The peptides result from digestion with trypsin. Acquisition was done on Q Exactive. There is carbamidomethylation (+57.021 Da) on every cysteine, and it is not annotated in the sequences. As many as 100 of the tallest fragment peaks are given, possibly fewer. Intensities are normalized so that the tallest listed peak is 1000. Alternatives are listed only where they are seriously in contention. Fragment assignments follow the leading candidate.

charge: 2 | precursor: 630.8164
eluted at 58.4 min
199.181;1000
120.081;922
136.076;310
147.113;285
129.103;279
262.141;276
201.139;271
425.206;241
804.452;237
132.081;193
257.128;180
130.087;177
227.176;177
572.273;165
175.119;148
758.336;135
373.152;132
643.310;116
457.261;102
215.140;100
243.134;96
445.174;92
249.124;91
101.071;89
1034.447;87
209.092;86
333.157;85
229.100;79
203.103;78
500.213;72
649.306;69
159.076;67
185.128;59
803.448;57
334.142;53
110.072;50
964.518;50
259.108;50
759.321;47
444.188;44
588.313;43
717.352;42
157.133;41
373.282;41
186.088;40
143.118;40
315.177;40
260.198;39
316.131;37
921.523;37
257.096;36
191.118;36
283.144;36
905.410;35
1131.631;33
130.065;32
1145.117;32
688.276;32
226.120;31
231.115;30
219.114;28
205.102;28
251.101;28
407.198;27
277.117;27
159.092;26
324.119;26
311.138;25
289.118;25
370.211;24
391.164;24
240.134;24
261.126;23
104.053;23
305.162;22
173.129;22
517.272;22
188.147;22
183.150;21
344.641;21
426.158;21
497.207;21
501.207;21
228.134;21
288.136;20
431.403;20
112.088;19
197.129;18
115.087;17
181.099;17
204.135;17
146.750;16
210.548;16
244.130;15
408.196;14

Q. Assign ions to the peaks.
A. 147.11 is y1, 262.14 is y2, 425.21 is y3, 572.27 is y4, 643.31 is y5, 758.34 is y6, 905.41 is y7, 1034.45 is y8, 227.18 is b2, 129.10 is y1-18, 130.09 is y1-17, 244.13 is y2-18, 407.20 is y3-18, 199.18 is a2, 191.12 is internal AF-28, 215.14 is internal IE-28, 219.11 is internal AF, 243.13 is internal IE, 249.12 is internal EF-28, 259.11 is internal EF-18, 277.12 is internal EF, 283.14 is internal FY-28, 311.14 is internal FY, 334.14 is internal FN[Deamidated]A, 497.21 is internal N[Deamidated]AFY, 120.08 is F immonium, 136.08 is Y immonium

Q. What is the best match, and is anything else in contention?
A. LIEFN[Deamidated]AFYDK
Probability: 90%

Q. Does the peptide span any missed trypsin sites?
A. No missed cleavages.

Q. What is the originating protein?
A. Solute-binding protein family 5 domain-containing protein (HMPREF9195_01701, A0AA87NNS8, Treponema medium), residues 481 to 490.

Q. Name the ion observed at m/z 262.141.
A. m/z 262.141 is identified as y2, representing the last 2 residues (DK), charge 1+.

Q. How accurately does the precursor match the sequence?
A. From the calculated m/z, 630.8110, an error of +8.6 ppm follows.